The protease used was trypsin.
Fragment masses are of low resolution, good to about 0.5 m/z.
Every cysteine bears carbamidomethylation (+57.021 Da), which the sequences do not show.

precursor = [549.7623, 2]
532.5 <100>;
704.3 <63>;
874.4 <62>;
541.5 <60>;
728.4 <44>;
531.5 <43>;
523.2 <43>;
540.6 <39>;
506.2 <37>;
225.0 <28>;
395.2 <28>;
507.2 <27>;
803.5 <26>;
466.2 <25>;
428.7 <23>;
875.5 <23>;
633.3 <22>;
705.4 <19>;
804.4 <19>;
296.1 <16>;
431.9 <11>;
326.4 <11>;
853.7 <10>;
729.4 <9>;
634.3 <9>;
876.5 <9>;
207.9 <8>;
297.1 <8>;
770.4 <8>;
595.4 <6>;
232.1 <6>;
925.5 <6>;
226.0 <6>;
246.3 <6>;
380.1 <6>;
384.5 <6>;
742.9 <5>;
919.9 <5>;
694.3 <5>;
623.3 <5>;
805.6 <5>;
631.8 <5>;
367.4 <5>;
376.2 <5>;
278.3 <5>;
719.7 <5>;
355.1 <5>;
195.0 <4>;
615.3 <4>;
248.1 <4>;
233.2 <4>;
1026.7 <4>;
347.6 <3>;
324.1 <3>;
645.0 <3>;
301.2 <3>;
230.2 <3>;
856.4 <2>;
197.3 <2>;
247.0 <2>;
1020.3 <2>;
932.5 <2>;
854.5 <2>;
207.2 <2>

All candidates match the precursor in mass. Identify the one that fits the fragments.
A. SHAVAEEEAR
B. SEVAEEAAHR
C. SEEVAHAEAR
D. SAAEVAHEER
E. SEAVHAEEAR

SHAVAEEEAR (A). The counts of b and y ions that match are 13 for A, 2 for B, 3 for C, 2 for D and 4 for E.

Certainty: very high
Interpreted peaks:
704.3,y6
874.4,y8
540.6,parent-H2O++
506.2,y9++
225.0,b2
395.2,b4
803.5,y7
466.2,b5
428.7,y8-H2O++
875.5,y8 M+1
633.3,y5
705.4,y6 M+1
296.1,b3
634.3,y5 M+1
595.4,b6
246.3,y2
278.3,b3-H2O
615.3,y5-H2O
856.4,y8-H2O